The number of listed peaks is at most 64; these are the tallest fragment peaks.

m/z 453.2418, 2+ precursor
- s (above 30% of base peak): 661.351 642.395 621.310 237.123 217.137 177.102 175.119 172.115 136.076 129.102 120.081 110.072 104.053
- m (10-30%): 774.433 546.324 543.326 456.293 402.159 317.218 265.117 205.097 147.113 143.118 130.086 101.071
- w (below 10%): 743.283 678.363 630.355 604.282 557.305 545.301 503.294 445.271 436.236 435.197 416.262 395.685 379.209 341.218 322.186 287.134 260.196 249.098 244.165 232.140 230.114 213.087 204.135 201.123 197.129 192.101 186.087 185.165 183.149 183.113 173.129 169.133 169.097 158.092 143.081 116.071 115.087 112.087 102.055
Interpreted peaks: 147.113 [y1 +K], 260.196 [y2 +L], 317.218 [y3 +G], 445.271 [y4 +Q], 546.324 [y5 +T], 661.351 [y6 +D], 774.433 [y7 +L], 129.102 [y1-H2O], 130.086 [y1-NH3], 379.209 [y7-NH3²⁺], 217.137 [a2], 287.134 [internal TQG], 402.159 [internal DTQG], 101.071 [imm. Q], 104.053 [imm. M]
Proposed peptides:
  MLDTQGLK [99%]
Chemical formula: C38H68N10O13S | Monoisotopic mass: 904.4688 Da | Mass error: +0.3 ppm | Bond coverage: 7 of 7 | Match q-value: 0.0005 | Protein match: Double-strand break repair protein (mre11, Q9XYZ4) | Residues: 527-534 | Organism: Drosophila melanogaster | Order not shown by the fragments: none

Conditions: Origin (species): Drosophila melanogaster. The enzyme used for digestion was trypsin. Run on Q Exactive, fragmented with HCD.